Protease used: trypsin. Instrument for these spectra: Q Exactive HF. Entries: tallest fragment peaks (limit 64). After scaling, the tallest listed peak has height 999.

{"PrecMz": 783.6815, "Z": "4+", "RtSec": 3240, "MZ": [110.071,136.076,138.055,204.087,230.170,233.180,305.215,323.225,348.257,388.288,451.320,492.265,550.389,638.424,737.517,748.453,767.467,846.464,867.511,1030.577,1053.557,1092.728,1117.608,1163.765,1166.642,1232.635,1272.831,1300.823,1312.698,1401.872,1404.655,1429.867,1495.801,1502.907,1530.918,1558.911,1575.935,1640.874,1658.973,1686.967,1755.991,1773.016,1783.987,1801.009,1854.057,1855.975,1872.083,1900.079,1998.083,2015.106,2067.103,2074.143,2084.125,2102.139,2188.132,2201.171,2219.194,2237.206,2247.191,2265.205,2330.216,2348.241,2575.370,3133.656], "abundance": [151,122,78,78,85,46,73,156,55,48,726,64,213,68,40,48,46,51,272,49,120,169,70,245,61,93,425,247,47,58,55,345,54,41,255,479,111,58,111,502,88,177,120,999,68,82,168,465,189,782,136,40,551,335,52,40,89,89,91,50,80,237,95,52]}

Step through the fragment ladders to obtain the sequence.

With m/z 783.6815 and charge 4+, the precursor has a neutral mass of 3130.697 Da.

y series, read from the C-terminus, beginning at water plus a proton (19.018):
y1 451.320: +432.302 = K(+304.21)
y2 550.389: +99.069 = V
y(n) 867.511: +317.122 = a mass that would fit M + W
y(n) 1030.577: +163.066 = Y
y(n) 1117.608: +87.031 = S
y(n) 1232.635: +115.027 = D
How far from the last y ion to MH+? 1899.07 = a stretch that the mass alone does not identify

Beginning at a proton (1.007), read the b ions from the N-terminus:
b1 737.517: +736.510 = K(+304.21) with the terminal +304.21
b(n) 1092.728: +355.211 = a stretch that the mass alone does not identify
b(n) 1163.765: +71.037 = A
b(n) 1300.823: +137.058 = H
b(n) 1429.867: +129.044 = E
b(n) 1558.911: +129.044 = E
b(n) 1686.967: +128.056 = Q
b(n) 1801.009: +114.042 = N
b(n) 1900.079: +99.070 = V
b(n) 2015.106: +115.027 = D
b(n) 2102.139: +87.033 = S
b(n) 2265.205: +163.066 = Y

Putting the steps together: (+304.21)-K(+304.21)[gap 355.211]AHEEQNVDSY[gap 317.122]VK(+304.21). This is not a full sequence.

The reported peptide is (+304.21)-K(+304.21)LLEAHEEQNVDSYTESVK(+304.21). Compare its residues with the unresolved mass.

LLE weighs 355.211, for the gap of 355.211.
TES weighs 317.122, for the gap of 317.122.
Whole peptide: calculated 3130.697 Da, measured 3130.697.

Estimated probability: 99%
What each peak is: b10 = 1801.009, b12 = 2015.106, y1 = 451.320, b13-H2O = 2084.125, b9 = 1686.967, b8 = 1558.911, b11 = 1900.079, a6 = 1272.831, b7 = 1429.867, b13 = 2102.139, y5 = 867.511, a8 = 1530.918, b6 = 1300.823, b5 = 1163.765, b15-H2O = 2348.241, y2 = 550.389, b12-NH3 = 1998.083, a10 = 1773.016, b4 = 1092.728, a11 = 1872.083, Imm-H = 110.071, Imm-Y = 136.076, b10-NH3 = 1783.987, a9 = 1658.973, y8 = 1232.635, b14-H2O = 2247.191, a14 = 2237.206, whole tag = 305.215, y7 = 1117.608, a7 = 1401.872, b14 = 2265.205, y6 = 1030.577, y4-H2O = 748.453, b1 = 737.517, a13 = 2074.143